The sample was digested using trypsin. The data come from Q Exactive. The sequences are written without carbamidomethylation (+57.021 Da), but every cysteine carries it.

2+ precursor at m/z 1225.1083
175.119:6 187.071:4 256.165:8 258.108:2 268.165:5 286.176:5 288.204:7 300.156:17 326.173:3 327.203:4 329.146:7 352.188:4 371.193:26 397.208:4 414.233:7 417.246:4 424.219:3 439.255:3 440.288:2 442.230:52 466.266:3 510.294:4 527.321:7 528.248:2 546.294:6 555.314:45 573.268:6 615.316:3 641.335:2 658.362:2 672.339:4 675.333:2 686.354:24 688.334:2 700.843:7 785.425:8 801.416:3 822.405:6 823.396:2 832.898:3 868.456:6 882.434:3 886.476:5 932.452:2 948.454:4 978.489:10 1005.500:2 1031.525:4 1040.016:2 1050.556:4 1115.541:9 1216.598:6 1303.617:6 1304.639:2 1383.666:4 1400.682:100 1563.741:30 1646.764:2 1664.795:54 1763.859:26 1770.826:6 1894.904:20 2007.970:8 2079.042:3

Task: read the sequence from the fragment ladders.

Precursor record: m/z 1225.1083 | charge 2+ | neutral mass 2448.202 Da.

For the y series, read from the C-terminus and start from water plus a proton (19.018):
y1 175.119: +156.101 = R
y2 288.204: +113.085 = L/I
y3 417.246: +129.042 = E
y4 546.294: +129.048 = E
y5 675.333: +129.039 = E
y6 822.405: +147.072 = F
y ion 978.489: +156.084 = possibly R, or G + V
y ion 1115.541: +137.052 = H
y ion 1216.598: +101.057 = T
y ion 1303.617: +87.019 = S
y ion 1400.682: +97.065 = P
y ion 1563.741: +163.059 = Y
y ion 1664.795: +101.054 = T
y ion 1763.859: +99.064 = V
y ion 1894.904: +131.045 = M
y ion 2007.970: +113.066 = L/I
What is left from the last y ion to MH+: 441.24 = a gap (residues unknown)

We read the b series from the N-terminus, starting from a proton (1.007):
b ion 187.071: +186.064 = possibly W, or A + D, or E + G
b ion 300.156: +113.085 = L/I
b ion 371.193: +71.037 = A
b ion 442.230: +71.037 = A
b ion 555.314: +113.084 = L/I
b ion 686.354: +131.040 = M
b ion 785.425: +99.071 = V
b ion 886.476: +101.051 = T

These steps get as far as (186.064 Da)LAALMVTYPSTH(156.084 Da)FEEELR, leaving the gaps open. Mass does not tell L from I, so L stands for either.

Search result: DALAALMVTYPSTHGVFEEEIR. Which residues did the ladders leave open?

Gap 186.064 -> DA (186.064)
Gap 156.084 -> GV (156.090)
Total: 2448.200 Da calculated, 2448.202 Da from the precursor.

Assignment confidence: 99%
Identified fragments: y1 (175.12), b2 (187.07), internal ALA (256.17), y2 (288.20), b3 (300.16), internal ALAA (327.20), b4 (371.19), a5 (414.23), y3 (417.25), b5-H2O (424.22), b5 (442.23), a6 (527.32), y4 (546.29), b6 (555.31), a7 (658.36), y5 (675.33), b7 (686.35), y12(2+) (700.84), b8 (785.43), y6 (822.41), y14(2+) (832.90), b9-H2O (868.46), y15(2+) (882.43), b9 (886.48), y8 (978.49), b10-H2O (1031.53), y18(2+) (1040.02), y9 (1115.54), y10 (1216.60), y11 (1303.62), y12-NH3 (1383.67), y12 (1400.68), y13 (1563.74), y14 (1664.80), y15 (1763.86), y16 (1894.90), y17 (2007.97), y18 (2079.04)